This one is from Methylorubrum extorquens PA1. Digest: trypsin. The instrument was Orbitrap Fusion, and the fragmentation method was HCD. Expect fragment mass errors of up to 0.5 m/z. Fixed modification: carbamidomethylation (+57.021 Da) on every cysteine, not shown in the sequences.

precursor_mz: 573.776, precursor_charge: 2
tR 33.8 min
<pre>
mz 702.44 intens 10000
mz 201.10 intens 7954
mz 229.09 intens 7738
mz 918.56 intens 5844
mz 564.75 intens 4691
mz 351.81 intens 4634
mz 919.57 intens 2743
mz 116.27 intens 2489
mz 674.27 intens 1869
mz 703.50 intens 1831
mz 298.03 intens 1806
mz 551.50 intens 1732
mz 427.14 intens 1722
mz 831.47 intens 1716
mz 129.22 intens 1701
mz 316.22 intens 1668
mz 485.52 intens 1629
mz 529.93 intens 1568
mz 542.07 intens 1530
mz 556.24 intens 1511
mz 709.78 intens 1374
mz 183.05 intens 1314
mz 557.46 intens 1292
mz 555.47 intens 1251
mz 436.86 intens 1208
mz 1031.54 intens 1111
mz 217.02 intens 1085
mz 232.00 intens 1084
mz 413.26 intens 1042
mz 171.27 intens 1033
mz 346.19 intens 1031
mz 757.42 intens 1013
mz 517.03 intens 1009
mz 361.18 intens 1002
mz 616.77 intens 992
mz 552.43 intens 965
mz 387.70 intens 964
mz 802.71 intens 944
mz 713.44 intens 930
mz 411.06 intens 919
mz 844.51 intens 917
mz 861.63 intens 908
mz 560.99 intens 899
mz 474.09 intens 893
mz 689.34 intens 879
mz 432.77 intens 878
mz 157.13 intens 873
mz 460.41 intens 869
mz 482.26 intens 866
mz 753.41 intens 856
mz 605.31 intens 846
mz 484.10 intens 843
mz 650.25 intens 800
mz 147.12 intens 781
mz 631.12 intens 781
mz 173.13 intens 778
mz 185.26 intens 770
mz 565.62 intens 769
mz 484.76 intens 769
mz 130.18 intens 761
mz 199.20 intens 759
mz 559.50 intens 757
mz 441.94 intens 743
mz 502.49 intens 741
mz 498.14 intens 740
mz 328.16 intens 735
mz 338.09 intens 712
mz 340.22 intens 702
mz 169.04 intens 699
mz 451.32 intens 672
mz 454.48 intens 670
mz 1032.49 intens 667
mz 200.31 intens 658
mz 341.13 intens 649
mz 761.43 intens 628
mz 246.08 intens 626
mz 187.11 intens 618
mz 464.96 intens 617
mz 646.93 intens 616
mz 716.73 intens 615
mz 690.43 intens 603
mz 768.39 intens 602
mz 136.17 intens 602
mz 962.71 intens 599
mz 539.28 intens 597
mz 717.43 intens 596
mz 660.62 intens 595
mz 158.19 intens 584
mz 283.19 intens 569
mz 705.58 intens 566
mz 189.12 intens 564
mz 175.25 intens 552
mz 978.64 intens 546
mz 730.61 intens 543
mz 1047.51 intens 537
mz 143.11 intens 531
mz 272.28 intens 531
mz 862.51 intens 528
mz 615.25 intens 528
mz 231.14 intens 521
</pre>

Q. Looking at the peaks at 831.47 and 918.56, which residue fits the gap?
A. The step is 87.09; serine (S) has residue mass 87.03 and matches it.

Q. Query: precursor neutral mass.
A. The neutral mass is 1145.537 Da, from (m/z − 1.00728) × 2.

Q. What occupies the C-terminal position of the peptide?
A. Arginine, symbol R.

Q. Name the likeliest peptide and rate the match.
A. VESEPMLEGR
Match probability: 99%

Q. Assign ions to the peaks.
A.
175.25 → y(1)
361.18 → y(3)
605.31 → y(5)
702.44 → y(6)
351.81 → y(6)^2+
831.47 → y(7)
918.56 → y(8)
1047.51 → y(9)
229.09 → b(2)
316.22 → b(3)
157.13 → y(1)-H2O
768.39 → b(7)-H2O
201.10 → a(2)
564.75 → precursor-H2O^2+
703.50 → y(6) isotope
919.57 → y(8) isotope

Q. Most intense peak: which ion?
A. Peak m/z 702.44 -> y(6): the last 6 residues (PMLEGR), charge 1+.